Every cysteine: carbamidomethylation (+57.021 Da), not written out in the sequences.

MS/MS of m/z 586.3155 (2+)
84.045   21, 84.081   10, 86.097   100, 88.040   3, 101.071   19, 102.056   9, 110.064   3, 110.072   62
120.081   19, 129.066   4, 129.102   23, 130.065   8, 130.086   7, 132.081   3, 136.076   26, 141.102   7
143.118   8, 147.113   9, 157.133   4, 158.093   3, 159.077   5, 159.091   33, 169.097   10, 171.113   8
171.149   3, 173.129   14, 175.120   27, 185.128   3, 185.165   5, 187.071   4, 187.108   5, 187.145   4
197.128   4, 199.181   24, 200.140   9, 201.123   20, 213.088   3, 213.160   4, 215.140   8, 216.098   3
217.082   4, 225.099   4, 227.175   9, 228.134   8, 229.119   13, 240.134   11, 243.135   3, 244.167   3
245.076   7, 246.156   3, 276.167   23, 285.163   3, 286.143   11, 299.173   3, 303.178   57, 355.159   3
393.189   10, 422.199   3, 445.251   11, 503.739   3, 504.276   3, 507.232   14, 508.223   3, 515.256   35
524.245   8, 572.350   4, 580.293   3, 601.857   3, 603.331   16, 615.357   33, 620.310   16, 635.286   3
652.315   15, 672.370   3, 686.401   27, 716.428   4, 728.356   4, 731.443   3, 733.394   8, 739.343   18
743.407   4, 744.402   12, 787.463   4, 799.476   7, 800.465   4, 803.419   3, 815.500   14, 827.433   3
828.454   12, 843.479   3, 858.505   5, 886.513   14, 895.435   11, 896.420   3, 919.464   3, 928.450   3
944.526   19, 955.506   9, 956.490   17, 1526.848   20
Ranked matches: {"TDPAAIVIDTR": "90%"}
Mods: none | Precursor mass error: -6.8 ppm | Backbone bonds with an ion: 7 of 10 | Taxon: Sordaria macrospora | Precursor neutral mass: 1170.616 Da
Peak labels: 86.10 immonium L/I | 88.04 immonium D | 158.09 y1-NH3 | 175.12 y1 | 217.08 b2 | 276.17 y2 | 286.14 a3 | 504.28 y4 | 716.43 y6 | 787.46 y7 | 858.51 y8

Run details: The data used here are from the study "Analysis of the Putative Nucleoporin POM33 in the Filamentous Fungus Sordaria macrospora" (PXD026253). The sample material stems from Sordaria macrospora. Sample details: material: mycelium; medium: biomalt maize medium (BMM), liquid; time: 3 days growth; extract: anti-TagRFP-T pulldown, in-gel tryptic digest. Digestion of the proteins employed trypsin. Measurements were performed with Q Exactive HF as the instrument. Note that fragments of known charge are reported as if singly charged.